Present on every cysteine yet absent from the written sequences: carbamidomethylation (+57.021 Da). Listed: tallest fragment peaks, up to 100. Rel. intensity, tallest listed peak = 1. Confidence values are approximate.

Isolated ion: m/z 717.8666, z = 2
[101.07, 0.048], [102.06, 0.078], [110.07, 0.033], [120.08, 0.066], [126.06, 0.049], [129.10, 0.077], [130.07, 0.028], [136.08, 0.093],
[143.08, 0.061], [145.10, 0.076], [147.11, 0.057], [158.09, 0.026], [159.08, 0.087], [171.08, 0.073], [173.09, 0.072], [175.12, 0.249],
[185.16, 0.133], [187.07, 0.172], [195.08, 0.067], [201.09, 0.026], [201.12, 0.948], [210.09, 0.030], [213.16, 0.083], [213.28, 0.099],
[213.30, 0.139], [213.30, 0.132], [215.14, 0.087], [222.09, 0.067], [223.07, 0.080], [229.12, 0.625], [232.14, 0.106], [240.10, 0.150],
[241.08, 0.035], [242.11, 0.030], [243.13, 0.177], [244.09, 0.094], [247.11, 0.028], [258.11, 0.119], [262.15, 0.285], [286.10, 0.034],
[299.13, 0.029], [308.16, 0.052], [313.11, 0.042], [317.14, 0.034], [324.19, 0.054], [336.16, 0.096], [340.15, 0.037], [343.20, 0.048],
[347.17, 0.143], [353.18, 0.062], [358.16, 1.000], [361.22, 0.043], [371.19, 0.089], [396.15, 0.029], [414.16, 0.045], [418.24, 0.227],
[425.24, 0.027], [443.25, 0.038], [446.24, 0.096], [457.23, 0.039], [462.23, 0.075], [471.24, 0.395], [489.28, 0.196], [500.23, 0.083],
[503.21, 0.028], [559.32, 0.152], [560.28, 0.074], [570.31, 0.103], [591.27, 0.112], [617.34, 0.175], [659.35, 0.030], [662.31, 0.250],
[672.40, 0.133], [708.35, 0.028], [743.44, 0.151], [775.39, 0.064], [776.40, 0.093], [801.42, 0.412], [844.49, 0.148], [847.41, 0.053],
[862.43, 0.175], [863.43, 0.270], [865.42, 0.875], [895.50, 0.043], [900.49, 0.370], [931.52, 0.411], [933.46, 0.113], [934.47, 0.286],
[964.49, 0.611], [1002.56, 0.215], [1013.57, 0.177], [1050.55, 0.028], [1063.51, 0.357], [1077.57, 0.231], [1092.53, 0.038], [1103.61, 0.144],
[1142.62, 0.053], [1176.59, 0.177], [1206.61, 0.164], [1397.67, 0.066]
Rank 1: DIELVM[Oxidation]TQAGVSR
Chance of being right: 99%
Formula: C59H103N17O22S | Precursor error: +0.2 ppm | Explained intensity: 54% | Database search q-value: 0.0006 | Measured neutral mass: 1433.719 Da
Assigned peaks: 175.12 (y1), 262.15 (y2), 361.22 (y3), 418.24 (y4), 489.28 (y5), 617.34 (y6), 865.42 (y8), 964.49 (y9), 1077.57 (y10), 1206.61 (y11), 229.12 (b2), 358.16 (b3), 471.24 (b4), 570.31 (b5), 158.09 (y1-NH3), 801.42 (y8-CH4SO), 847.41 (y8-H2O), 900.49 (y9-CH4SO), 1013.57 (y10-CH4SO), 1142.62 (y11-CH4SO), 340.15 (b3-H2O), 201.12 (a2), 443.25 (a4), 185.16 (internal-LV-CO), 213.16 (internal-LV), 215.14 (internal-IE-CO), 243.13 (internal-IE), 247.11 (internal-VM[Oxidation]), 101.07 (imm(Q)), 102.06 (imm(E))

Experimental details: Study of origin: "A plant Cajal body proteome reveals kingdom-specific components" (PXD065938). The sample derives from Nicotiana benthamiana. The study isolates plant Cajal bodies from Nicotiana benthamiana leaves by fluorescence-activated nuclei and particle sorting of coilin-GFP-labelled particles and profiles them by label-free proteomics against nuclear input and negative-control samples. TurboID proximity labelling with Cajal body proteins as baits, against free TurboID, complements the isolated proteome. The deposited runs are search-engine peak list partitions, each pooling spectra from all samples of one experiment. The sample: material: leaf; extract: streptavidin-enriched biotinylated proteins; treatment: biotin labelling; method: Q Exactive HF, top7; pooled peak list. Proteolytic enzyme: trypsin. Where isotope peaks gave a fragment's charge, it was converted to its singly charged m/z.